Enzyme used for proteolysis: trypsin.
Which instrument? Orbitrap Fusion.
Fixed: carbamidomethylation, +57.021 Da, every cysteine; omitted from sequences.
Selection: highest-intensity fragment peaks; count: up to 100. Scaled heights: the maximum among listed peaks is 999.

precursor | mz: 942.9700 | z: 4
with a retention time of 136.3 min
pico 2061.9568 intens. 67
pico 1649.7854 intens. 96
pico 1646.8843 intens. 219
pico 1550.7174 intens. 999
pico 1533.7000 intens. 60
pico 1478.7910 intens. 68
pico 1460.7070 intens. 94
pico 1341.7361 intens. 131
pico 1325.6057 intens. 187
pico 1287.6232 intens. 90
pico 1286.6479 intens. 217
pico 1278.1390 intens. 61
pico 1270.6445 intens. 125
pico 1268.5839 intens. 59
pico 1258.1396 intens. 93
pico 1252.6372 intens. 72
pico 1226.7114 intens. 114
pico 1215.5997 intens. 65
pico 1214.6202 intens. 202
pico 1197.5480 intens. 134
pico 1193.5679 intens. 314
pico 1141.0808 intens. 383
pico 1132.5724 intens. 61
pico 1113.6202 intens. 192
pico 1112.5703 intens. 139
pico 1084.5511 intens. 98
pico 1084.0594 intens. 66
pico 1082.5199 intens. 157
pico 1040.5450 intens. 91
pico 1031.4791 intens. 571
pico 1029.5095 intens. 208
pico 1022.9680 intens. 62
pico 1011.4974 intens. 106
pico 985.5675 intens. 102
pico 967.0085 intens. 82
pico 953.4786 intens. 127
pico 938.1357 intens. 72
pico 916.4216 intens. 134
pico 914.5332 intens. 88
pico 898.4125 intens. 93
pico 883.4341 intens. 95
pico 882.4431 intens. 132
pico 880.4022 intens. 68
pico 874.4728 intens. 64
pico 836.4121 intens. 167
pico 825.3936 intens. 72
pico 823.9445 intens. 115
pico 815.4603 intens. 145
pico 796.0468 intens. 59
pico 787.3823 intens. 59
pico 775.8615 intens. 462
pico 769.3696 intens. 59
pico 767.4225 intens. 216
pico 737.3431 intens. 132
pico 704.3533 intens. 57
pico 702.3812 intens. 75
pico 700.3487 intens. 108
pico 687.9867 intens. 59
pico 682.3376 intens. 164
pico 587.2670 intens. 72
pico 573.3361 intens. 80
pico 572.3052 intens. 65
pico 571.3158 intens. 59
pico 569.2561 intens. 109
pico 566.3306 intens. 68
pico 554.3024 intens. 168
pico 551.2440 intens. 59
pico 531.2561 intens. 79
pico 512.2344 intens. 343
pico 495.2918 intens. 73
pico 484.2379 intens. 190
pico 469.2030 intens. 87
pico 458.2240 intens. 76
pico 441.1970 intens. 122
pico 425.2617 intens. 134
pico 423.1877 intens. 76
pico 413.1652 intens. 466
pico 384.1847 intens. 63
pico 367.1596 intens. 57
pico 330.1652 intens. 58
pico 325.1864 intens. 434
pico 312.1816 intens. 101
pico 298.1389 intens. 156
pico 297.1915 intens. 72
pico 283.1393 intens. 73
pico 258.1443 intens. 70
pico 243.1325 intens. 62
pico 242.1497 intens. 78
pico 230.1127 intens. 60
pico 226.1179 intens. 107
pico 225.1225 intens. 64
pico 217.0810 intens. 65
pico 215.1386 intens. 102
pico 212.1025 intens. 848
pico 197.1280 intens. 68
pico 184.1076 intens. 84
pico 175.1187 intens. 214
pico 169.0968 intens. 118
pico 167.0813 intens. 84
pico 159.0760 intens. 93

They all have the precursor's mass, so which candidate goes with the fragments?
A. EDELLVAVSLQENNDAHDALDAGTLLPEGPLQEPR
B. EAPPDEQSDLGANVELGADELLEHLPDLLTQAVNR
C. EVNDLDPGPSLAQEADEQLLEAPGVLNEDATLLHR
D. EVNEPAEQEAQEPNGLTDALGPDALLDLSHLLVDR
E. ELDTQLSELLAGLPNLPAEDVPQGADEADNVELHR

E.

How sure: 0.99
Explained peaks: y1 = 175.12; y3 = 425.26; y4 = 554.30; y6 = 767.42; y7 = 882.44; y8 = 953.48; y9 = 1082.52; y10 = 1197.55; y11 = 1268.58; y12 = 1325.61; y14 = 1550.72; y14^2 = 775.86; y15 = 1649.79; y15^2 = 825.39; y19 = 2061.96; y19^2 = 1031.48; y19^3 = 687.99; y22^2 = 1193.57; y22^3 = 796.05; b2 = 243.13; b5 = 587.27; b6 = 700.35; b7 = 787.38; b8 = 916.42; b9 = 1029.51; b12 = 1270.64; y14-17 = 1533.70; y19-17^2 = 1022.97; b2-18 = 225.12; b4-18 = 441.20; b5-18 = 569.26; b6-18 = 682.34; b7-18 = 769.37; b8-18 = 898.41; b9-18 = 1011.50; b12-18 = 1252.64; a2 = 215.14; a3 = 330.17; int. PA = 169.10; int. PN-28 = 184.11; int. VP = 197.13; int. PN = 212.10; int. DT = 217.08; int. PQ = 226.12; int. TQ = 230.11; int. QL = 242.15; int. PQG = 283.14; int. PAE = 298.14; int. LPN = 325.19; int. PAED = 413.17; int. LDTQ = 458.22; int. PQGAD = 469.20; int. PAEDV = 512.23
Looks chimeric with: TGVGSFGGSFANTPAHDLGAAVLEAVVER (3+), giving b2 = 159.08; b3 = 258.14; y5 = 573.34; y6 = 702.38; y7 = 815.46; y8 = 914.53; y9 = 985.57; y11 = 1113.62; y12 = 1226.71; y13 = 1341.74; y14 = 1478.79; y16 = 1646.88